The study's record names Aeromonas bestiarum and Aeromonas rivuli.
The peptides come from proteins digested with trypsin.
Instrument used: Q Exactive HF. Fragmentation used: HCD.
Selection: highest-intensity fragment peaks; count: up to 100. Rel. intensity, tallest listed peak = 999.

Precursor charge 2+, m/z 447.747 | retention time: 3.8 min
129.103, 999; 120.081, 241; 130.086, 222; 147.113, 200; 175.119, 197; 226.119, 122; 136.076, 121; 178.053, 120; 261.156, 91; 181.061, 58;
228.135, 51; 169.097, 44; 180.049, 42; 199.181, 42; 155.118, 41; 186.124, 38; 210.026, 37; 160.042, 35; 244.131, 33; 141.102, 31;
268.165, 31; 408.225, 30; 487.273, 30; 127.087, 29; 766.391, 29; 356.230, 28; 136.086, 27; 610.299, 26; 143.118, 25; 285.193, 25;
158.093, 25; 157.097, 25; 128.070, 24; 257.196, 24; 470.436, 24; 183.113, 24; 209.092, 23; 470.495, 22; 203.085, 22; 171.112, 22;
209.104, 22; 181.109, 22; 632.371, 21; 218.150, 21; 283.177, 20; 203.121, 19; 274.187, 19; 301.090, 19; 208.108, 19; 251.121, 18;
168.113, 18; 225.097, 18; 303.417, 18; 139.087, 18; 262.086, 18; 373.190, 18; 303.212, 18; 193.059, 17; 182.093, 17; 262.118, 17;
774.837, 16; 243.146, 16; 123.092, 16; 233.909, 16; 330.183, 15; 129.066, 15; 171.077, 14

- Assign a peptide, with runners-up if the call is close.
  KGVAMFNK
Match confidence: firm

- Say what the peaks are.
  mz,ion
120.081,immonium F
129.103,y1-H2O+
130.086,y1-NH3+
147.113,y1+
168.113,b2-H2O+
169.097,b2-NH3+
186.124,b2+
228.135,internal GVA
243.146,y2-H2O+
244.131,y2-NH3+
257.196,a3+
261.156,y2+
268.165,b3-NH3+
285.193,b3+
356.230,b4+
408.225,y3+
487.273,b5+
610.299,y5+
766.391,y7+

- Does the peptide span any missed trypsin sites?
  Count: 1. Location: after K1.

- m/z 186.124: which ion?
  At m/z 186.124 the ion is b2+, which denotes the first 2 residues (KG), charge 1+.